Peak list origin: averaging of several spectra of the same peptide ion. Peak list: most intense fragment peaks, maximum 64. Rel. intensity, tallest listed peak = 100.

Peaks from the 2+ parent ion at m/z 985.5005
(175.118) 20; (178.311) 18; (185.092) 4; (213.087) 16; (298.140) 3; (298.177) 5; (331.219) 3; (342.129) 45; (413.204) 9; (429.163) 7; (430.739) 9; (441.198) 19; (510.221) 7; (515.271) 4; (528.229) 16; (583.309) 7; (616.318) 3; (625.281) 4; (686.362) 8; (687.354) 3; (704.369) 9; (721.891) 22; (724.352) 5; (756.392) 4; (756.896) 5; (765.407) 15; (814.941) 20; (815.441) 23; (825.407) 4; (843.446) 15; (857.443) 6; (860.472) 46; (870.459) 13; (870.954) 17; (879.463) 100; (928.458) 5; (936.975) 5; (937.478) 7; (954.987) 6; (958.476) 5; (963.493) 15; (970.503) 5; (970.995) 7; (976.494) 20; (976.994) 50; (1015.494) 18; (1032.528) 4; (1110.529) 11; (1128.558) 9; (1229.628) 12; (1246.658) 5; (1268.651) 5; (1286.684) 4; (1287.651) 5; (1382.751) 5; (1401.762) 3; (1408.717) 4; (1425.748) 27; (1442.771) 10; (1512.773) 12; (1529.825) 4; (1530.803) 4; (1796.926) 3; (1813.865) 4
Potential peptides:
1. PDEVSPVTLGDNLTSNRR, 99%
Chemical formula: C81H136N26O31 | Calculated mass: 1968.9865 Da | From protein: 4-deoxy-L-threo-5-hexosulose-uronate ketol-isomerase (kduI, Q46938)
Ion assignments:
mz,ion
175.118,y1
185.092,a2
213.087,b2
298.177,int PVT
331.219,y2
342.129,b3
413.204,a4
441.198,b4
510.221,b5-18
515.271,y4-17
528.229,b5
583.309,int PVTLGD
616.318,y5-17
625.281,b6
721.891,y13^2+
724.352,b7
756.392,y14-18^2+
756.896,y14-17^2+
765.407,y14^2+
814.941,y15^2+
815.441,y15^2+ isotope
825.407,b8
843.446,y7-17
860.472,y7
870.459,y16-18^2+
870.954,y16-17^2+
879.463,y16^2+
928.458,y17-17^2+
936.975,y17^2+
937.478,y17^2+ isotope
958.476,y8-17
976.494,parent-18^2+
976.994,parent-17^2+
1015.494,y9-17
1032.528,y9
1110.529,b11
1229.628,y11-17
1246.658,y11
1425.748,y13-17
1442.771,y13
1512.773,y14-17

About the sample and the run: Source species: Escherichia coli. MS/MS fragmentation: HCD.